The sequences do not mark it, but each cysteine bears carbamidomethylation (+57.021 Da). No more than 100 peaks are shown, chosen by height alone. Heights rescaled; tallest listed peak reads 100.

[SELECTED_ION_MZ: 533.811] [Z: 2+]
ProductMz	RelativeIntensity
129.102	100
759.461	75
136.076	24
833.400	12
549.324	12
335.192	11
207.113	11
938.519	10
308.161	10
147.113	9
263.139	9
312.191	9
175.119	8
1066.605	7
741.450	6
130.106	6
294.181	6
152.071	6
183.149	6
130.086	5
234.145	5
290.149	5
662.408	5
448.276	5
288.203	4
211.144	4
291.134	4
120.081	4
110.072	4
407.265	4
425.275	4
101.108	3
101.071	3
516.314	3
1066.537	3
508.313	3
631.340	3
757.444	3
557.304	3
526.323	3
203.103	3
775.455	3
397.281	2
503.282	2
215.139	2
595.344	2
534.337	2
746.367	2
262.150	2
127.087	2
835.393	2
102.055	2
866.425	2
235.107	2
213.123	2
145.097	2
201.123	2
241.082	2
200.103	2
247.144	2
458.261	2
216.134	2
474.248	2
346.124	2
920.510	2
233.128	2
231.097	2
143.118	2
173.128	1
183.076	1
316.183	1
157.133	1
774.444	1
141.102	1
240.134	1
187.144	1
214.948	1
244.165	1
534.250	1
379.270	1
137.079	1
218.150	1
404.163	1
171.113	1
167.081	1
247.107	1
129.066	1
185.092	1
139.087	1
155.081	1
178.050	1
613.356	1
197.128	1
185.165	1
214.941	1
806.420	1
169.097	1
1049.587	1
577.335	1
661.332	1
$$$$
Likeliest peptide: unknown

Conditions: Organism: Nicotiana benthamiana. Sample conditions: material: leaf; extract: streptavidin-enriched biotinylated proteins; treatment: biotin labelling; method: Q Exactive HF, top7; pooled peak list. Digestion enzyme: trypsin. The software merged each recognised isotope cluster into one peak at charge 1.